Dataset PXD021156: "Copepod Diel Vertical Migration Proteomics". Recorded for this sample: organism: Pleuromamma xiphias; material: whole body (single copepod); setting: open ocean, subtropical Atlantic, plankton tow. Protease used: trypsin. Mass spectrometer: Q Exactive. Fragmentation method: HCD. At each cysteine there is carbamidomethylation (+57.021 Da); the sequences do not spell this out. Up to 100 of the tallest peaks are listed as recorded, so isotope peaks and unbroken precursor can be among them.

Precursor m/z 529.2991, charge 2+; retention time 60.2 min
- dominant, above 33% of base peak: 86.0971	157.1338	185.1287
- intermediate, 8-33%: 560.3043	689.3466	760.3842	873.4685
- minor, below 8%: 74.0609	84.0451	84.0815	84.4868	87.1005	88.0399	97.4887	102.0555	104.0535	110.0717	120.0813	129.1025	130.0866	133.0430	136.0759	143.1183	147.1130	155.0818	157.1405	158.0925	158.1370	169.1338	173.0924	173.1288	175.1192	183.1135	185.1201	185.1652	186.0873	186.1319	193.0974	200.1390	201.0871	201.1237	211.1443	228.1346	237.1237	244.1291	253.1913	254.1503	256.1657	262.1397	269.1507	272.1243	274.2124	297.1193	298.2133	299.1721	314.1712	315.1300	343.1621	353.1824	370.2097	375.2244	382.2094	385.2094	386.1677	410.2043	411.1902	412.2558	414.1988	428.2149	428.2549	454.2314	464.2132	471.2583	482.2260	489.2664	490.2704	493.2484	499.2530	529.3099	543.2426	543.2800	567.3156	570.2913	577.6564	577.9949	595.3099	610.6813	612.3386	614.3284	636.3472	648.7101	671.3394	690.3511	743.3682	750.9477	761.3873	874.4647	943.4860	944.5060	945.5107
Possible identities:
1. IAIAEANIDK: almost certain
Modified residues: none | Precursor error: +2.0 ppm | Share of listed intensity explained: 82% | Precursor neutral mass: 1056.584 Da
Ions assigned: y1 +K at 147.11, y2 +D at 262.14, y3 +I at 375.22, y4 +N at 489.27, y5 +A at 560.30, y6 +E at 689.35, y7 +A at 760.38, y8 +I at 873.47, y9 +A at 944.51, b2 +IA at 185.13, b3 +I at 298.21, y1-H2O at 129.10, y1-NH3 at 130.09, y2-H2O at 244.13, y4-H2O at 471.26, y5-NH3 at 543.28, y6-H2O at 671.34, a2 at 157.13, int(AN-CO) at 158.09, int(AE-CO) at 173.09, int(AN) at 186.09, int(NI-CO) at 200.14, int(AE) at 201.09, int(NI) at 228.13, int(AIA) at 256.17, int(AEA) at 272.12, int(EAN-H2O) at 297.12, int(ANI) at 299.17, int(IAE) at 314.17, int(EAN) at 315.13, int(NID) at 343.16, int(AIAE) at 385.21, int(AEAN) at 386.17, int(ANID) at 414.20, int(EANI) at 428.21, E-H2O immonium at 84.05, K-NH3 immonium at 84.08, L/I immonium at 86.10, D immonium at 88.04, E immonium at 102.06, L/I immonium 13C at 87.10, a2 13C at 158.14, b2 13C at 186.13, y4 13C at 490.27, y6 13C at 690.35, y7 13C at 761.39, y8 13C at 874.46, y9 13C at 945.51